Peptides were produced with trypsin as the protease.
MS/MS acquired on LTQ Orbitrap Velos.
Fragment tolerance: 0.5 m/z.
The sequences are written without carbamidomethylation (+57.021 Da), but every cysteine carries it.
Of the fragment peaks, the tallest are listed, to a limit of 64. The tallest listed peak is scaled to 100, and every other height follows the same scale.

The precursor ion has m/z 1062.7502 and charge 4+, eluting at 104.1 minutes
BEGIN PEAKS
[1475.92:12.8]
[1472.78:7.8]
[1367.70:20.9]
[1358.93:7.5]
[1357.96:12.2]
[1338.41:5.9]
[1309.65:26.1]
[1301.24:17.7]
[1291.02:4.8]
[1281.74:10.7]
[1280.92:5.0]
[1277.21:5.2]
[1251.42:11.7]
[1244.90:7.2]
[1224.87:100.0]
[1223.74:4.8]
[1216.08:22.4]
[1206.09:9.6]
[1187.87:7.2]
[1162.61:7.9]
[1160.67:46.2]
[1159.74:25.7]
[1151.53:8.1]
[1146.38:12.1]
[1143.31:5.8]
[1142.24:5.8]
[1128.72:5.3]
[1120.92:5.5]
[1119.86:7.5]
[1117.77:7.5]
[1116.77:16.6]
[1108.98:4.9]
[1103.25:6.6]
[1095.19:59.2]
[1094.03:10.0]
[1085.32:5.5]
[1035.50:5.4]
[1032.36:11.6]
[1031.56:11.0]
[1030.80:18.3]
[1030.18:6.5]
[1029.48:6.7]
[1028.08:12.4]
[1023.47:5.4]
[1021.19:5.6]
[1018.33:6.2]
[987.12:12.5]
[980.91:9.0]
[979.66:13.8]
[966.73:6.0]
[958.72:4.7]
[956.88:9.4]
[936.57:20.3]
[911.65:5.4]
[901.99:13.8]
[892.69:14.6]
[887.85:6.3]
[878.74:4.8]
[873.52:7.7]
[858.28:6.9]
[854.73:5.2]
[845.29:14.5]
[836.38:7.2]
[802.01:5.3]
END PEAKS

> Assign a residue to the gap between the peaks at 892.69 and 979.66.
Gap: 86.97 | Match: serine (S) | Residue mass: 87.03

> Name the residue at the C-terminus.
Arginine, R.

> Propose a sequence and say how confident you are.
ISQAVHGAFM[Oxidation]ELSEDGIEMAGSTGVIEDIKHSPESEQFR
Est. probability: 0.85
Runners-up: ISQAVHGAFMELSEDGIEM[Oxidation]AGSTGVIEDIKHSPESEQFR (0.15)

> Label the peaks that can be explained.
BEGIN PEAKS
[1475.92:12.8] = unknown
[1472.78:7.8] = y12
[1367.70:20.9] = unknown
[1358.93:7.5] = y11 iso1
[1357.96:12.2] = y11
[1338.41:5.9] = unknown
[1309.65:26.1] = unknown
[1301.24:17.7] = unknown
[1291.02:4.8] = unknown
[1281.74:10.7] = unknown
[1280.92:5.0] = y23++
[1277.21:5.2] = unknown
[1251.42:11.7] = unknown
[1244.90:7.2] = y10
[1224.87:100.0] = unknown
[1223.74:4.8] = unknown
[1216.08:22.4] = unknown
[1206.09:9.6] = unknown
[1187.87:7.2] = b11
[1162.61:7.9] = unknown
[1160.67:46.2] = unknown
[1159.74:25.7] = y21++ or a11
[1151.53:8.1] = unknown
[1146.38:12.1] = unknown
[1143.31:5.8] = unknown
[1142.24:5.8] = unknown
[1128.72:5.3] = unknown
[1120.92:5.5] = unknown
[1119.86:7.5] = unknown
[1117.77:7.5] = y9 iso1
[1116.77:16.6] = y9
[1108.98:4.9] = unknown
[1103.25:6.6] = unknown
[1095.19:59.2] = b21++
[1094.03:10.0] = unknown
[1085.32:5.5] = unknown
[1035.50:5.4] = unknown
[1032.36:11.6] = unknown
[1031.56:11.0] = unknown
[1030.80:18.3] = unknown
[1030.18:6.5] = unknown
[1029.48:6.7] = unknown
[1028.08:12.4] = unknown
[1023.47:5.4] = unknown
[1021.19:5.6] = unknown
[1018.33:6.2] = unknown
[987.12:12.5] = unknown
[980.91:9.0] = unknown
[979.66:13.8] = y8
[966.73:6.0] = unknown
[958.72:4.7] = unknown
[956.88:9.4] = unknown
[936.57:20.3] = unknown
[911.65:5.4] = b9
[901.99:13.8] = unknown
[892.69:14.6] = y7
[887.85:6.3] = unknown
[878.74:4.8] = unknown
[873.52:7.7] = unknown
[858.28:6.9] = unknown
[854.73:5.2] = unknown
[845.29:14.5] = b16++
[836.38:7.2] = unknown
[802.01:5.3] = unknown
END PEAKS

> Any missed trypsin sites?
1; cleavage was missed after K30.

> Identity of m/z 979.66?
The signal at m/z 979.66 corresponds to y8, namely the last 8 residues (SPESEQFR), charge 1+.